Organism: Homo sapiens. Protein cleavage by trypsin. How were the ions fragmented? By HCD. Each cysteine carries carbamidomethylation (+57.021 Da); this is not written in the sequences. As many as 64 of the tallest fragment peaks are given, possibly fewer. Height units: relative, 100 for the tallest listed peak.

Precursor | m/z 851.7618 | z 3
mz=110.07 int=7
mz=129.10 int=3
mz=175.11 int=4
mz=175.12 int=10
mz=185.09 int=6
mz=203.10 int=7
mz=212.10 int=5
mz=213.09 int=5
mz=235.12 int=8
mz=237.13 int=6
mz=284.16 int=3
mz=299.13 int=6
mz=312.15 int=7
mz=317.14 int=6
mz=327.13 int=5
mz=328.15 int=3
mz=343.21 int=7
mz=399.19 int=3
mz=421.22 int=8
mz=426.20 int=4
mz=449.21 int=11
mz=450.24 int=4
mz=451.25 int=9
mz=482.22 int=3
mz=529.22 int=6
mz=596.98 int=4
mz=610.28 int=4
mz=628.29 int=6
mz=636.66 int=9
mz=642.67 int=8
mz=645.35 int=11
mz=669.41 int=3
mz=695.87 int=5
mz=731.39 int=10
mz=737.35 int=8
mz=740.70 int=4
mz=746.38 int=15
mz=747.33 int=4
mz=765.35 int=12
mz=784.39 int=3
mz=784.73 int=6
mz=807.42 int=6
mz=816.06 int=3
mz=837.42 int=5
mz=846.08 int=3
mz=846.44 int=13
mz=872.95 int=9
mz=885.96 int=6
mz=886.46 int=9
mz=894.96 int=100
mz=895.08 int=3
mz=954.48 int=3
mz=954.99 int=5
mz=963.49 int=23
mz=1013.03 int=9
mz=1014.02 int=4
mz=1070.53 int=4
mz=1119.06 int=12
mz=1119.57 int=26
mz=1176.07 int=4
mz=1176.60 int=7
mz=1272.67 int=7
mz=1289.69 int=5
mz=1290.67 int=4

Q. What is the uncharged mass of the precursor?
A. 2552.264 Da, where the mass equals 3 times (m/z − 1.00728).

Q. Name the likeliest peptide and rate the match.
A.
* TTNPDVHPTEATPSSTFTGIRPAR (0.99)

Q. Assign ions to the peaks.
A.
* 175.12 = y1
* 343.21 = y3
* 669.41 = y6
* 1289.69 = y12
* 645.35 = y12^2
* 695.87 = y13^2
* 731.39 = y14^2
* 846.44 = y16^2
* 894.96 = y17^2
* 963.49 = y18^2
* 1013.03 = y19^2
* 1070.53 = y20^2
* 1119.06 = y21^2
* 746.38 = y21^3
* 784.39 = y22^3
* 203.10 = b2
* 317.14 = b3
* 529.22 = b5
* 628.29 = b6
* 765.35 = b7
* 482.22 = b9^2
* 1272.67 = y12-NH3
* 837.42 = y16-H2O^2
* 885.96 = y17-H2O^2
* 886.46 = y17-NH3^2
* 954.48 = y18-H2O^2
* 954.99 = y18-NH3^2
* 185.09 = b2-H2O
* 299.13 = b3-H2O
* 610.28 = b6-H2O
* 747.33 = b7-H2O
* 175.11 = a2
* 737.35 = a7
* 846.08 = prec-NH3^3
* 212.10 = internal-NP
* 213.09 = internal-PD
* 235.12 = internal-HP
* 237.13 = internal-VH
* 312.15 = internal-PDV
* 327.13 = internal-NPD
* 328.15 = internal-PTE
* 399.19 = internal-PTEA
* 426.20 = internal-NPDV
* 449.21 = internal-PDVH
* 110.07 = imm. H
* 784.73 = y22^3 iso1
* 1119.57 = y21^2 iso1